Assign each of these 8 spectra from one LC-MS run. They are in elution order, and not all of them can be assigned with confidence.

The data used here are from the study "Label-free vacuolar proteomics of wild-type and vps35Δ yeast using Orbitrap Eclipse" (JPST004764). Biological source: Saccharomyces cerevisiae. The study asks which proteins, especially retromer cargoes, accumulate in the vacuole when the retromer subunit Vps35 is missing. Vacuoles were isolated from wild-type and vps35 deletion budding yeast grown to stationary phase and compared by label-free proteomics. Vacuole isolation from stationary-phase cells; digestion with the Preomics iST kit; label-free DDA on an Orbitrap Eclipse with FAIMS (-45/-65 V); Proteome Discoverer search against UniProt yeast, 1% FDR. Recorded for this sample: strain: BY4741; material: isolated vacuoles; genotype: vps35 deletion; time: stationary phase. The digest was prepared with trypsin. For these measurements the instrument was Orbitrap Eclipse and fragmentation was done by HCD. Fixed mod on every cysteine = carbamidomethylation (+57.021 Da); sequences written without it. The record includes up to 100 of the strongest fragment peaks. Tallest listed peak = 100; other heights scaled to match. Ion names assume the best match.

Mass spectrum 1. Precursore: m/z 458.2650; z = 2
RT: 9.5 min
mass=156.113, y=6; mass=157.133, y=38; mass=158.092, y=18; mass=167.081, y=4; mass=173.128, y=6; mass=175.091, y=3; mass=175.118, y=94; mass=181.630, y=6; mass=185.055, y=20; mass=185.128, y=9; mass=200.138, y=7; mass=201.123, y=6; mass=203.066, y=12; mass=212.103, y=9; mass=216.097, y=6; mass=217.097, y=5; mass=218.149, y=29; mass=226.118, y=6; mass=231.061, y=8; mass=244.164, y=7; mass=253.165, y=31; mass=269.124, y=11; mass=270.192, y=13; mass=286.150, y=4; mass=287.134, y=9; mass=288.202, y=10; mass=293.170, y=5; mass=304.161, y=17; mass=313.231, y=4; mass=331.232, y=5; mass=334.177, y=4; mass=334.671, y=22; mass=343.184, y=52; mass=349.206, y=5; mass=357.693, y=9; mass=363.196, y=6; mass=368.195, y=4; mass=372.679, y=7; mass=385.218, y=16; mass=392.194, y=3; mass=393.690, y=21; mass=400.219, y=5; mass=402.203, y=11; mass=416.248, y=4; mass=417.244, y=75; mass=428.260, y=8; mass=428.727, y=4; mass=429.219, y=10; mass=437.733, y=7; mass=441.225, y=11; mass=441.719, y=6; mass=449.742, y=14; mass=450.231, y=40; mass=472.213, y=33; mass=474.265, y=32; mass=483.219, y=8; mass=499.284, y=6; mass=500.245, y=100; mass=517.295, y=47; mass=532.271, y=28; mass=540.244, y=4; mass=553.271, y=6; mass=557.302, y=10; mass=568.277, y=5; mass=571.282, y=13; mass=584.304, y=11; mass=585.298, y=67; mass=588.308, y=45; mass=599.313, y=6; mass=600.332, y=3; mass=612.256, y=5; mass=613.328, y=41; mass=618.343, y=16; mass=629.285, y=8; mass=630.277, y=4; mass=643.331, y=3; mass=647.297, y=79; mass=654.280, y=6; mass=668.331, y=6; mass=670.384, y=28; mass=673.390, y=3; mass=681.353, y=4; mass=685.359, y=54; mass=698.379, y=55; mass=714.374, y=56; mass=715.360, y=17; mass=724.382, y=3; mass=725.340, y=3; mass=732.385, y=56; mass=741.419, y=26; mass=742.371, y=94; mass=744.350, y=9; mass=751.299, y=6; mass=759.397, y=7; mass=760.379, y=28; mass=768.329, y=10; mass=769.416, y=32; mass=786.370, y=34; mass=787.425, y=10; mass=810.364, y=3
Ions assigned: y1-NH3 158.092, y1 175.118, b2 200.138, y2-H2O 286.150, y2-NH3 287.134, y2 304.161, y7-H2O++ 385.218, y3-NH3 400.219, y3 417.244, b5 499.284, y4 532.271, y5-H2O 585.298, y6-H2O 698.379, b7-NH3 724.382, b7 741.419, y7-H2O 769.416, y7 787.425
Possible peptides:
1) KAIADLER (confidence 85%)
Chemical formula: C39H70N12O13; Neutral mass: 914.515 Da
Probable co-eluting peptide: DDPNGIER, 2+, precursor 458.21. Ions: b2 231.061, y4 474.265, y5 588.308, b6 612.256, y6 685.359

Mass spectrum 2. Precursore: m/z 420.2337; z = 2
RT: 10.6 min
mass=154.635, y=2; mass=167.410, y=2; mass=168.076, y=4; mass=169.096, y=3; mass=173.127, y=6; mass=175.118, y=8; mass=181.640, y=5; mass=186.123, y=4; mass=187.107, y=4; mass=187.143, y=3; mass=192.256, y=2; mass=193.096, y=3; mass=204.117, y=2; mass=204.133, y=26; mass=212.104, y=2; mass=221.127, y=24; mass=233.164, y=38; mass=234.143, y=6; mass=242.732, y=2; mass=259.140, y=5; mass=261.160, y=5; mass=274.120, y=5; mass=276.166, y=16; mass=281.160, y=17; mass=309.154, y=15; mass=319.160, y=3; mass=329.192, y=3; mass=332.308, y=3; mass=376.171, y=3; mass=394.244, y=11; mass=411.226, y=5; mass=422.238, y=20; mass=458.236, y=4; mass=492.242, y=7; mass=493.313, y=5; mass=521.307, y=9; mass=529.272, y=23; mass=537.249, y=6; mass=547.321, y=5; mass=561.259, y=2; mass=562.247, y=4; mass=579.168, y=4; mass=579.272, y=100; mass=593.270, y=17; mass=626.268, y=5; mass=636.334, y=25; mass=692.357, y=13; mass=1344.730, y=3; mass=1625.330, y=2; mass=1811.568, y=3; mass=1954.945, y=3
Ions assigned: -
Possible peptides: no peptide assigned
Neutral mass: 838.453 Da

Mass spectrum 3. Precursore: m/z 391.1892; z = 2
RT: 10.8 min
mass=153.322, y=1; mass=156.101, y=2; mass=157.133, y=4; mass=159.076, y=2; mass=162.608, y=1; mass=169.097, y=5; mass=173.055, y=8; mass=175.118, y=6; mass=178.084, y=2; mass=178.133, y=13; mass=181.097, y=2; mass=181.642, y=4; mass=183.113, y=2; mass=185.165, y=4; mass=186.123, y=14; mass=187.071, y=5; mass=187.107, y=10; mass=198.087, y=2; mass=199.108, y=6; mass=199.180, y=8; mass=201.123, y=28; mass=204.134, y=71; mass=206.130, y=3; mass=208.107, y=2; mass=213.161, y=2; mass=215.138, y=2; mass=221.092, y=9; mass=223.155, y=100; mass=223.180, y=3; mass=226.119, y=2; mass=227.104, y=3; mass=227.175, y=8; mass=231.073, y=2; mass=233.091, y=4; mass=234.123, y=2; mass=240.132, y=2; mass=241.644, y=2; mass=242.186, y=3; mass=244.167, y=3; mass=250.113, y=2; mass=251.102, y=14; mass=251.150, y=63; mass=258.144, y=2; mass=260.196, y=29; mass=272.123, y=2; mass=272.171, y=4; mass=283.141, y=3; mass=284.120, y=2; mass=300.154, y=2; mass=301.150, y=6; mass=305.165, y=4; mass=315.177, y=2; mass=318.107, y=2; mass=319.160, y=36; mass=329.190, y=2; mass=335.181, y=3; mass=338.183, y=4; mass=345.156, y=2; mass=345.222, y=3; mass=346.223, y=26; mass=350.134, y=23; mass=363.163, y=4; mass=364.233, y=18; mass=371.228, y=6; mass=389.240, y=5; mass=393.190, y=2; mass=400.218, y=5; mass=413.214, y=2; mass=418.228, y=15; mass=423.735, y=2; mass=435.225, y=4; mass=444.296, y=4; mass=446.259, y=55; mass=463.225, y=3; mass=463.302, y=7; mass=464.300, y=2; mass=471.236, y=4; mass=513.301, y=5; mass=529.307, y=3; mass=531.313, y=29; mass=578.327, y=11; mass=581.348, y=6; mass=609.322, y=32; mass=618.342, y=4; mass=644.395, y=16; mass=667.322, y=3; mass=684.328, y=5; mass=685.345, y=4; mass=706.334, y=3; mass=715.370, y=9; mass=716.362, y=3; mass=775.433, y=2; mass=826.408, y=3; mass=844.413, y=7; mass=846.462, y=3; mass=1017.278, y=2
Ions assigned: b2 173.055, y2-H2O 242.186, y2 260.196, y5++ 305.165, b3-H2O 318.107, y3-H2O 371.228, y3 389.240, y4 446.259, y5 609.322, y6-H2O 706.334
Possible peptides:
1) GDYGEIK (confidence 50%)
Neutral mass: 780.364 Da
Probable co-eluting peptide: HIIVDGK, 2+, precursor 391.23. Ions: y2 204.134, b2 251.150, y3 319.160, b3 364.233, y4 418.228, b4 463.302, y5 531.313, b5 578.327, y6 644.395

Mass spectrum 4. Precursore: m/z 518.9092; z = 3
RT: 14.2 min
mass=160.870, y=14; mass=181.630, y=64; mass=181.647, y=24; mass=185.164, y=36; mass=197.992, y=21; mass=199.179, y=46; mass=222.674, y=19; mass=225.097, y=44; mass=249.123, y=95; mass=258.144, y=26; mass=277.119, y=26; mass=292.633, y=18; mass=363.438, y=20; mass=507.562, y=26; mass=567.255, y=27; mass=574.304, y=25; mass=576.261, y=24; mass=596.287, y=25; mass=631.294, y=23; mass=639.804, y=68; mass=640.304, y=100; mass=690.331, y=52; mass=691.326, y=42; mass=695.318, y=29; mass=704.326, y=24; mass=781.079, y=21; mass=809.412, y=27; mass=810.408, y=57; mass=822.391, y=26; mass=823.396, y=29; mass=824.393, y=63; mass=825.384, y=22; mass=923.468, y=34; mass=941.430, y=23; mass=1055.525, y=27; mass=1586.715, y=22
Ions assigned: a2 249.123, y2-H2O 258.144, b2 277.119, b10-NH3++ 567.255, y10++ 596.287, y11++ 639.804, y11++ iso1 640.304, y6 690.331, y12-H2O++ 695.318, y12++ 704.326, y8 941.430
Possible peptides:
1) FESHLNHGLDEEK (confidence 90%)
Chemical formula: C67H99N19O24; Neutral mass: 1553.706 Da

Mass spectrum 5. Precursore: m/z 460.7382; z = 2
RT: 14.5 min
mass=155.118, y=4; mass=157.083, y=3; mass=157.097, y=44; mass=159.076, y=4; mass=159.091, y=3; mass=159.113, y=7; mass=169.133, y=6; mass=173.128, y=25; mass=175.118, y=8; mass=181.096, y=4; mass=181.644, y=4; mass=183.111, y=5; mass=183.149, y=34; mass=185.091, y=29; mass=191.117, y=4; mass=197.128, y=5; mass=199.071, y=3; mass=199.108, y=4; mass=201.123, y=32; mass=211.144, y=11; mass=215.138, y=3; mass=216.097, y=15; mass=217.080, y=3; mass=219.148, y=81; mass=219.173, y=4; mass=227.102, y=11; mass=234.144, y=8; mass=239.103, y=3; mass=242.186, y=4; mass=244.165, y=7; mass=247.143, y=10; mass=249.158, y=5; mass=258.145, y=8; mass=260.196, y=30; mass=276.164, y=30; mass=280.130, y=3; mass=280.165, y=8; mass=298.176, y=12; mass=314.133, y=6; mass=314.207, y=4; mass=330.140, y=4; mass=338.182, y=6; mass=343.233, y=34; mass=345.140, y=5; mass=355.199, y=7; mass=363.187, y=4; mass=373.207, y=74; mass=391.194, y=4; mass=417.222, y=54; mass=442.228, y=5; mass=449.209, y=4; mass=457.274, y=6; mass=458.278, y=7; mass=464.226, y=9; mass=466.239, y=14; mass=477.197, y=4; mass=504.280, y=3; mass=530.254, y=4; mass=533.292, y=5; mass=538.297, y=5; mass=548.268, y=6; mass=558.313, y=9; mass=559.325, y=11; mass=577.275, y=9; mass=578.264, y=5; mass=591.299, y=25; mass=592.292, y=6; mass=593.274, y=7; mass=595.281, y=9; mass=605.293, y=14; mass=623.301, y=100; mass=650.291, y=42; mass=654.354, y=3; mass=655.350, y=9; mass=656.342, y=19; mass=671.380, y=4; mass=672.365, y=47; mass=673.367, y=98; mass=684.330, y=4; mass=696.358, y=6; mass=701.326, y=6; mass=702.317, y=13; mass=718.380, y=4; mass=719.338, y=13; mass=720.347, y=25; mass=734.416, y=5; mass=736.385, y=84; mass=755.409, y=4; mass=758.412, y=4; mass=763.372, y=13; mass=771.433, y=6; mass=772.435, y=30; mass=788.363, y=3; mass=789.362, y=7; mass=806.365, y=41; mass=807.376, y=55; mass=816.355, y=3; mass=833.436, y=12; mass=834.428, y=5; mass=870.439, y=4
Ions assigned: a2 173.128, y1 175.118, b2-H2O 183.111, b2 201.123, y2 276.164, y3 391.194, y4 504.280, y5 591.299, y6 720.347, y7-H2O 789.362, y7 807.376
Possible peptides:
1) LSESLDTR (confidence 90%)
Chemical formula: C37H65N11O16; Neutral mass: 919.462 Da
Probable co-eluting peptide: FVNTNPVK, 2+, precursor 459.75. Ions: b2 247.143, y3 343.233, y4 457.274, y6 672.365, y7 771.433

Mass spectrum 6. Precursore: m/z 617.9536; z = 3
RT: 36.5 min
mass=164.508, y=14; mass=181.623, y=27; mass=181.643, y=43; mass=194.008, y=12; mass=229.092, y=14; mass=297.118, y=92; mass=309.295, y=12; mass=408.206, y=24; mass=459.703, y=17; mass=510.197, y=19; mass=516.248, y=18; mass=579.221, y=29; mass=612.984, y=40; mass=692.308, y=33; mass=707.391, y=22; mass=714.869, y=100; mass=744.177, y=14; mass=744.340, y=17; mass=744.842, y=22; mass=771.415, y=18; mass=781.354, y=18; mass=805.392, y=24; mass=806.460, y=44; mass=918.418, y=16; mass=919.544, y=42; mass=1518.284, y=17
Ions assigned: -
Possible peptides: no confident match
Neutral mass: 1850.839 Da

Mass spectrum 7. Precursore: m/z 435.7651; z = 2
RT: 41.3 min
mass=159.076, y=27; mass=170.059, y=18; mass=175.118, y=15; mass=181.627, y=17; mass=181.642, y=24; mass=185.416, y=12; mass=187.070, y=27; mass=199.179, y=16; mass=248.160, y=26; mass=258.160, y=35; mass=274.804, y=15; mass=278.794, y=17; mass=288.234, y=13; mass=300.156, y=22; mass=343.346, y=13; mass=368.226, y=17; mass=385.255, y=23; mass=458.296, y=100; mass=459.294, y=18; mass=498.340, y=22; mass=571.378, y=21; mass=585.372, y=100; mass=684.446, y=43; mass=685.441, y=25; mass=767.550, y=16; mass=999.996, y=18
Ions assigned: y1 175.118, a2 258.160, y3-NH3 368.226, y3 385.255, y4 498.340, y5 585.372, y6 684.446
Possible peptides:
1) WVSLPIR (confidence 90%)
Chemical formula: C42H67N11O9; Neutral mass: 869.516 Da

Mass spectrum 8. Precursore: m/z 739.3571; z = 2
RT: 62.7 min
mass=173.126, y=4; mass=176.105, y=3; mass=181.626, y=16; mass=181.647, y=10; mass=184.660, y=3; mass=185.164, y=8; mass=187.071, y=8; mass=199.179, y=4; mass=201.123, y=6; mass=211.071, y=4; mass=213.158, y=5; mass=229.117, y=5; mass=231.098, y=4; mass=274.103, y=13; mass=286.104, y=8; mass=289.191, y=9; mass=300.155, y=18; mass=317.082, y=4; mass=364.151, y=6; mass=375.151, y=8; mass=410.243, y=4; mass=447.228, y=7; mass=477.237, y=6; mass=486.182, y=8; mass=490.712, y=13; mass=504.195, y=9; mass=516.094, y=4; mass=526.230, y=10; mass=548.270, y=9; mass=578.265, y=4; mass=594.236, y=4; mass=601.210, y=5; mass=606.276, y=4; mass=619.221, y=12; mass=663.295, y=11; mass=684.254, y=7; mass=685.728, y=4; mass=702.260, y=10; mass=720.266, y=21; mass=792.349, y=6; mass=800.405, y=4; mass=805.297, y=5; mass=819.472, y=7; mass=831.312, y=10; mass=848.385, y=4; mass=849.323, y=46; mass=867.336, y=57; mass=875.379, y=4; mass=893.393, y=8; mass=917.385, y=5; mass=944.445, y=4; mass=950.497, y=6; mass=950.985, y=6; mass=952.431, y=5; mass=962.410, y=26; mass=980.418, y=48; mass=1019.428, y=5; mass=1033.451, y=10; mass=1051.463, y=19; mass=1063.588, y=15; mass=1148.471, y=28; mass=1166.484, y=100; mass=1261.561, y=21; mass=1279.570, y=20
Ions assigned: -
Possible peptides: unassigned
Neutral mass: 1476.700 Da